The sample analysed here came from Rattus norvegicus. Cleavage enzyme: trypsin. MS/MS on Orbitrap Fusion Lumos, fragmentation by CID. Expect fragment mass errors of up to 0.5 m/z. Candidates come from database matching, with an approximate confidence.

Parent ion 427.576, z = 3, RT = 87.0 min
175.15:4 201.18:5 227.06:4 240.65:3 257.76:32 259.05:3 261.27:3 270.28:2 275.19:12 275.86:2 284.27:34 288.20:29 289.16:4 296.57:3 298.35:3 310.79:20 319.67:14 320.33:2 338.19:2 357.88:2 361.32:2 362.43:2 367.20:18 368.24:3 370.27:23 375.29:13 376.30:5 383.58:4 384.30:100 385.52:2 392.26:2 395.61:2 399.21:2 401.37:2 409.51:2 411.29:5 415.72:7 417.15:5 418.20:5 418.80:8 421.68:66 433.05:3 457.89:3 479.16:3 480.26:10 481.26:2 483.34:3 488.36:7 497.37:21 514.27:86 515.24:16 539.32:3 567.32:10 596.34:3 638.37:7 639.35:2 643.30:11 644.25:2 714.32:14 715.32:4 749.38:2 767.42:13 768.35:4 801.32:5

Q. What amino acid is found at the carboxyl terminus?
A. Arginine, symbol R.

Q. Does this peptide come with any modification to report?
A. Yes, a TMT 6/10/11-plex tag on the N-terminus.

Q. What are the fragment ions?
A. y1 +R at 175.15, y2 +L at 288.20, y3 +E at 417.15, y4 +P at 514.27, y4++ at 257.76, y5 +E at 643.30, y6 +A at 714.32, y7 +S at 801.32, y7++ at 401.37, y8++ +L at 457.89, b1 +(+229.16)-H at 367.20, b2 +L at 480.26, b2++ at 240.65, b3 +S at 567.32, b3++ at 284.27, b4 +A at 638.37, b4++ at 319.67, b5 +E at 767.42, b5++ at 384.30, b7++ +PE at 497.37, b4-H2O++ at 310.79, b5-H2O++ at 375.29, a3 at 539.32, precursor-H2O+++ at 421.68, b1 13C at 368.24, b2 13C at 481.26, y4 13C at 515.24, b4 13C at 639.35, y5 13C at 644.25, y6 13C at 715.32, b5 13C at 768.35

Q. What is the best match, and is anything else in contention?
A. (+229.16)-HLSAEPELR, confident

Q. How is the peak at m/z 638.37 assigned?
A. The peak at m/z 638.37 comes from b4, that is, the first 4 residues (HLSA), charge 1+.

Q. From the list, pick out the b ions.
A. b1, b2, b3, b4, b5 and b7.